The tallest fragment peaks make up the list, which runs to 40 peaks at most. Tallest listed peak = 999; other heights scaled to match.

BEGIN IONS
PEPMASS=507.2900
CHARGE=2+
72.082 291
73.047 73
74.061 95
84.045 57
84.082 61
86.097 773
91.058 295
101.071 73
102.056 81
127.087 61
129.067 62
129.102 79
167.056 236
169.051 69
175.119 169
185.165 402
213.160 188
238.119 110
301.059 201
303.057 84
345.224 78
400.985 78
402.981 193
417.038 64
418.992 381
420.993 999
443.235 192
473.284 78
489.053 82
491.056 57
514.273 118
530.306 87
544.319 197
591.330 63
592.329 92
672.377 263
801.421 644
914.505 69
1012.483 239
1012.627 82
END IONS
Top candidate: VLEQAQGIR (99%)
Modifications: none | Error: -1.1 ppm | Backbone bonds with an ion: 7 of 8 | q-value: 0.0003 | Neutral mass: 1012.565 Da | Order not shown by the fragments: G7-I8
Assignments: immonium V (72.08); immonium E-H2O (84.05); immonium L/I (86.10); immonium Q (101.07); immonium E (102.06); y1 (175.12); a2 (185.17); b2 (213.16); y3 (345.22); y4 (473.28); y5 (544.32); y6 (672.38); y7 (801.42); y8 (914.51)

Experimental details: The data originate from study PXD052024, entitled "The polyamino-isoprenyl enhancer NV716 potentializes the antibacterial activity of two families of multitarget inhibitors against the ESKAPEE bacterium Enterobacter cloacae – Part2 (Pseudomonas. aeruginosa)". Source organism: Pseudomonas aeruginosa BWHPSA046. Sample conditions: strain: PAO1; material: total cell lysate; extract: streptavidin enrichment of desthiobiotin-clicked proteins. Proteolysis: trypsin. Instrument of acquisition: Q Exactive Plus. Note that fragments of known charge are reported as if singly charged.